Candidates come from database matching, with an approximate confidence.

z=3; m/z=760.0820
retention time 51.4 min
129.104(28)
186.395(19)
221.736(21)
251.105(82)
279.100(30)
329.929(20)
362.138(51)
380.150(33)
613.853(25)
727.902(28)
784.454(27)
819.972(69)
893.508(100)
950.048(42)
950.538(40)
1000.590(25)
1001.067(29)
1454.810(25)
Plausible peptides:
1. DYTLFALIDGVVKFEKYTR [90%]
Chemical formula: C108H164N24O30 | Theoretical neutral mass: 2277.2045 Da | Error: +8.6 ppm | Matched intensity: 70% | Bonds covered: 7 of 18 | Stretches of unproven order: D1-Y2, I8-D9, G10-R19
Ion assignments: 251.105 is a2, 279.100 is b2, 362.138 is b3-H2O, 380.150 is b3, 613.853 is y10 2+, 784.454 is y13 2+, 819.972 is y14 2+, 893.508 is y15 2+, 950.048 is y16 2+, 1454.810 is y12

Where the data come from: Experimental condition: material: cells; genotype: wild type; treatment: electron donor: ethanol; dose: 20 mM; medium: sulfate basal medium with cobalt and vitamin B12; time: mid-exponential phase. Digested with trypsin. Mass spectrometer: Orbitrap Exploris 480. Fragmentation method: HCD.